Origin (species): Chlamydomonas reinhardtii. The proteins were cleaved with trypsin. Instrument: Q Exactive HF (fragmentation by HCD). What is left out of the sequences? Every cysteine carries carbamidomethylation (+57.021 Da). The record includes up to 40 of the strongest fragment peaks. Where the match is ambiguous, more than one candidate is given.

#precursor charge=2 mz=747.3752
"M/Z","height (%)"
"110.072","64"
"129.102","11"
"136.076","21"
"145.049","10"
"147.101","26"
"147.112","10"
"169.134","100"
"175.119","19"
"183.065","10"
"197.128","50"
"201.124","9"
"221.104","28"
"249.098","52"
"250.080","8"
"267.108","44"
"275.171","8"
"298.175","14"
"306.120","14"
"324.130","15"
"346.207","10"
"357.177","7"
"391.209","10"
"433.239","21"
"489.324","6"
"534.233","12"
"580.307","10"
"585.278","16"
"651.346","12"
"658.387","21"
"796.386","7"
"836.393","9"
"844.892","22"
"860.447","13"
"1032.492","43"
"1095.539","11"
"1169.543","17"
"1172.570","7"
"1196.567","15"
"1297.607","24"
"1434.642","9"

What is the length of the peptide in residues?
15 residues long.

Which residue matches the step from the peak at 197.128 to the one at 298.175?
A gap of 101.047 fits threonine (T), residue mass 101.048.

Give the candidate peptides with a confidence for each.
PVTTDDTIAFSAGAK [0.90]

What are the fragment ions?
a2 169.134, b2 197.128, y5 433.239, y12 1196.567, b3 298.175, y7 651.346, y1-H2O 129.102, y1 147.112, y6 580.307, y4 346.207, y2-NH3 201.124, y3 275.171

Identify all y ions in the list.
y1, y3, y4, y5, y6, y7 and y12.